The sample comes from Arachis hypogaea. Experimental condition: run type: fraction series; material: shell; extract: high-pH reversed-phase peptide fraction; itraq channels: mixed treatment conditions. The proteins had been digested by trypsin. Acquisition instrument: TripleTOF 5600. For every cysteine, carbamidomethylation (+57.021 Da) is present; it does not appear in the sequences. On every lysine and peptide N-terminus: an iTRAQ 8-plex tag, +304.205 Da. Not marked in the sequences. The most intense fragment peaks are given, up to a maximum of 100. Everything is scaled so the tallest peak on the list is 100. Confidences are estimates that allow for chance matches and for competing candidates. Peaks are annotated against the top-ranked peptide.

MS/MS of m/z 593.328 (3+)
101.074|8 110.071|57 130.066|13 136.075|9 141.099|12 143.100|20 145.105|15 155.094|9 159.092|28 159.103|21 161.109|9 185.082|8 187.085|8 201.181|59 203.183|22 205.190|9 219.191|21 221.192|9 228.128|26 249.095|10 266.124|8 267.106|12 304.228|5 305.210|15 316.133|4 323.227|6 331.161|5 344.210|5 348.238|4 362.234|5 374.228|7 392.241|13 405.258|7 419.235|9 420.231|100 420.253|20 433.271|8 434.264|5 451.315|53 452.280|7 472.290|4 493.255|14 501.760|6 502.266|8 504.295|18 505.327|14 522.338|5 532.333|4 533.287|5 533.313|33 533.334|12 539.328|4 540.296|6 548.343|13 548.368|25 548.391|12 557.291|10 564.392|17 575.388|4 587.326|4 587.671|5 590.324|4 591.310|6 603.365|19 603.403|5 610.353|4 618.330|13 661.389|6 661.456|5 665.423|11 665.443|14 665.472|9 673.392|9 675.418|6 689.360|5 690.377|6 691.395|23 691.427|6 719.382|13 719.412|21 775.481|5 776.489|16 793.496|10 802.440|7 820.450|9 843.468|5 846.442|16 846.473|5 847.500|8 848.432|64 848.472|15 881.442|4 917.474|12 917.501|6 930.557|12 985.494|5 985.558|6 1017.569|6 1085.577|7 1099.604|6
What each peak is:
- 420.231: b1
- 848.432: b4
- 110.071: immonium H
- 451.315: y1
- 159.092: immonium W
- 691.395: a3
- 719.412: b3
- 564.392: y2
- 776.489: y4-NH3
- 305.210: whole tag
- 493.255: b5++
- 665.443: y3
- 505.327: a2
- 392.241: a1
- 930.557: y5
- 533.334: b2
- 557.291: b6++
- 793.496: y4
- 820.450: a4
- 587.671: parent-NH3+++
- 985.494: b5
- 775.481: y4-H2O
- 587.326: parent-H2O+++
Best match: DLWEHQTLK - very high, 99%
Modified residues: only the fixed ones
Chemical formula: C67[13C]14H128N20[15N]2O22
Monoisotopic mass: 1776.9984 Da
Intensity explained: 40%
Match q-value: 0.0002
Residues whose order the peaks leave open: none